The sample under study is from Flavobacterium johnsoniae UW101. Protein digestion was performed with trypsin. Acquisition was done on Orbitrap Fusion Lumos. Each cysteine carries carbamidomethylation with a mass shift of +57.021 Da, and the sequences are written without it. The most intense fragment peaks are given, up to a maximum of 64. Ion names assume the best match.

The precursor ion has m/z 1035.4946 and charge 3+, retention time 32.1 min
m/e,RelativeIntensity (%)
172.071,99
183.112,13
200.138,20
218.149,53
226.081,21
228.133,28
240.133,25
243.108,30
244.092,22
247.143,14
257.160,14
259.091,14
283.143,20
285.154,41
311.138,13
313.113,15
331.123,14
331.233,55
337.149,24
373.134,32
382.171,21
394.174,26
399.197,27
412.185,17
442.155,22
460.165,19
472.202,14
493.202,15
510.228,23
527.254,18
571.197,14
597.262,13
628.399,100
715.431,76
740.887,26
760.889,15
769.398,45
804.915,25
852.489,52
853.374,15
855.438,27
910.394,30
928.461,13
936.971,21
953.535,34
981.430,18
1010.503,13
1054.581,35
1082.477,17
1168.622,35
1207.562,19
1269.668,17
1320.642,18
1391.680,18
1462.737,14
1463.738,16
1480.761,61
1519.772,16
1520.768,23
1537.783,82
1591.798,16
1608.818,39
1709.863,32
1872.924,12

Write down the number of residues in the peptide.
It has 29 residues.

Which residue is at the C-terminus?
K = lysine.

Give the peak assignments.
218.149 = y2+ +AK, 331.233 = y3+ +L, 628.399 = y6+ +PSI, 715.431 = y7+ +S, 852.489 = y8+ +H, 953.535 = y9+ +T, 1054.581 = y10+ +T, 1168.622 = y11+ +N, 1269.668 = y12+ +T, 1480.761 = y14+ +PN, 740.887 = y14++, 1537.783 = y15+ +G, 769.398 = y15++, 1608.818 = y16+ +A, 804.915 = y16++, 1709.863 = y17+ +T, 855.438 = y17++, 1872.924 = y18+ +Y, 936.971 = y18++, 1010.503 = y19++ +F, 172.071 = b2+ +GN, 285.154 = b3+ +L, 399.197 = b4+ +N, 527.254 = b5+ +Q, 200.138 = y2-H2O+, 1463.738 = y14-NH3+, 1519.772 = y15-H2O+, 1520.768 = y15-NH3+, 760.889 = y15-NH3++, 1591.798 = y16-NH3+, 928.461 = y18-NH3++, 382.171 = b4-NH3+, 510.228 = b5-NH3+, 597.262 = b6-NH3+, 257.160 = a3+, 226.081 = int(NE-H2O), 228.133 = int(NL), 243.108 = int(NQ), 244.092 = int(NE), 247.143 = int(VF), 259.091 = int(EE), 283.143 = int(FY-CO), 311.138 = int(FY), 313.113 = int(SNE-H2O), 331.123 = int(SNE), 373.134 = int(NEE), 394.174 = int(FYT-H2O), 412.185 = int(FYT), 460.165 = int(SNEE), 472.202 = int(NEEV)

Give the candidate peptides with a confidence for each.
1. GNLNQSNEEVFYTAGPNTNTTHSPSILAK - 99%

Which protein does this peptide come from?
Porin (Fjoh_1779, A5FJ03), residues 226 to 254.

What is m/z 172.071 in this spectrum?
The ion observed at m/z 172.071 is b2+. It represents the first 2 residues (GN), charge 1+.